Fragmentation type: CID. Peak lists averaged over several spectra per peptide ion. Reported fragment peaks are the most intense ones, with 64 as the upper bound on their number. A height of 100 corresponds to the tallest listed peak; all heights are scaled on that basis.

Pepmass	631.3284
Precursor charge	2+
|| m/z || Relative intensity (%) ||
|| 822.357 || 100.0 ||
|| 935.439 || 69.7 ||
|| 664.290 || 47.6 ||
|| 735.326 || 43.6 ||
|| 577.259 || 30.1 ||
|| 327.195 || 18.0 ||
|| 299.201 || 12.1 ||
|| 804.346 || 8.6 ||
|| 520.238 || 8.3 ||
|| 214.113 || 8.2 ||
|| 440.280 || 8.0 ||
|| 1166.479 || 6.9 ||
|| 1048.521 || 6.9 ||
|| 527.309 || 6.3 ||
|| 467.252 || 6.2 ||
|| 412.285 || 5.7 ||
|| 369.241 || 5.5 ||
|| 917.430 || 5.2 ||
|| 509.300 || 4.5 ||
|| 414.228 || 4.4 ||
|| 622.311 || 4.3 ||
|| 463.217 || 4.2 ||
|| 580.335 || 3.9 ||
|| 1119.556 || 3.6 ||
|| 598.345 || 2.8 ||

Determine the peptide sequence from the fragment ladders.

The precursor ion at m/z 631.3284 carries charge 2+, so its neutral mass is 1260.642 Da.

y-ion ladder, read starting at the C-terminus, from H2O plus a proton (19.018):
y? 463.217: +444.199 = a gap, not read here
y? 520.238: +57.021 = G
y? 577.259: +57.021 = G
y? 664.290: +87.031 = S
y? 735.326: +71.036 = A
y? 822.357: +87.031 = S
y? 935.439: +113.082 = L/I
y? 1048.521: +113.082 = L/I
y? 1119.556: +71.035 = A
Final y -> MH+: 142.09 = maybe A + A

Here is the b series, read from the N-terminus and starting from a proton (1.007):
b? 214.113: +213.106 = possibly G + R, or N + V
b? 327.195: +113.082 = L/I
b? 440.280: +113.085 = L/I
b? 527.309: +87.029 = S
b? 598.345: +71.036 = A

What the steps support is [142.09]ALLSASGG[444.199]; they leave the rest open. Any L could be I.

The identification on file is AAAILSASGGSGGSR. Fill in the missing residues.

142.09 Da is AA, whose residues add up to 142.074.
444.199 Da is SGGSR, whose residues add up to 444.208.
Whole peptide: calculated 1260.642 Da, measured 1260.642.

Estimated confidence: confident, 99%
Labelled peaks:
463.217 y5
520.238 y6
577.259 y7
664.290 y8
735.326 y9
822.357 y10
935.439 y11
1048.521 y12
1119.556 y13
214.113 b3
327.195 b4
440.280 b5
527.309 b6
598.345 b7
804.346 y10-18
917.430 y11-18
509.300 b6-18
580.335 b7-18
299.201 a4
412.285 a5
622.311 p-18^2
369.241 internal-AAIL